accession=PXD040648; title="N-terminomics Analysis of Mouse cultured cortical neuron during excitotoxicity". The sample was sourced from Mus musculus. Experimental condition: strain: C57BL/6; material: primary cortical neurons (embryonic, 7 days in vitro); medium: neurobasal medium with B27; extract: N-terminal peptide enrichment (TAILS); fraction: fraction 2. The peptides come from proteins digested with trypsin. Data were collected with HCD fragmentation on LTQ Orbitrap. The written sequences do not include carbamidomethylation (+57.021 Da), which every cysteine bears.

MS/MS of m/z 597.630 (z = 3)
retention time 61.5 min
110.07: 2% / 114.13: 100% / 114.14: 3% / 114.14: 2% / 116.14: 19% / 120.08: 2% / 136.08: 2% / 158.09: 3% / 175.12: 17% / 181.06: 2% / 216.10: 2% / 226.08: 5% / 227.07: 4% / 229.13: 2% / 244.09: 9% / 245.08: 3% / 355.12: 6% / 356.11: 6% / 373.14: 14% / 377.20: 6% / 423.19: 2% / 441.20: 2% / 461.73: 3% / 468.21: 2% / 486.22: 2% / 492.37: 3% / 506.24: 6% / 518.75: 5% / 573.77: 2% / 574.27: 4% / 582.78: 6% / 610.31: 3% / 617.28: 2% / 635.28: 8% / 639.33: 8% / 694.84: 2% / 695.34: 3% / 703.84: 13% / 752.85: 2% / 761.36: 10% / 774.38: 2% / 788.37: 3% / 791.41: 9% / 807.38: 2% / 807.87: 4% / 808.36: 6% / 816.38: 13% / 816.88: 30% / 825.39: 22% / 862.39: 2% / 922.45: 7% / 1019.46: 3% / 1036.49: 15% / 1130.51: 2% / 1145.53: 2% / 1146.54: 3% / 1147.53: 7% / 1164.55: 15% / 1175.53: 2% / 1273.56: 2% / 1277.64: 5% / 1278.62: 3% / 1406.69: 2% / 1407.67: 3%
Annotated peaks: 175.12: y1; 377.20: y3; 506.24: y4; 635.28: y5; 791.41: y6; 922.45: y7; 461.73: y7++; 1036.49: y8; 518.75: y8++; 1164.55: y9; 582.78: y9++; 1277.64: y10; 639.33: y10++; 1406.69: y11; 703.84: y11++; 761.36: y12++; 825.39: y13++; 158.09: y1-NH3; 229.13: y2-NH3; 617.28: y5-H2O; 774.38: y6-NH3; 1019.46: y8-NH3; 1146.54: y9-H2O; 1147.53: y9-NH3; 573.77: y9-H2O++; 574.27: y9-NH3++; 694.84: y11-H2O++; 695.34: y11-NH3++; 752.85: y12-NH3++; 816.38: y13-H2O++; 816.88: y13-NH3++; 610.31: b5-NH3; 114.13: a1; 216.10: int(QD-CO); 227.07: int(DE-H2O); 244.09: int(QD); 245.08: int(DE); 355.12: int(QDE-H2O); 373.14: int(QDE); 486.22: int(QDEI)
Peptide call: [Dimethyl]-LQDEIQNMK[Dimethyl]EEMAR
P(correct): 0.90
Other candidates: none found
Mods: dimethylation on the N-terminus and dimethylation on K9
Calculated mass: 1789.8703 Da
Bonds covered: 12 of 13
Source protein: Vimentin (Vim, P20152)
Residues: 365-378
Organism: Mus musculus
Neutral mass: 1789.868 Da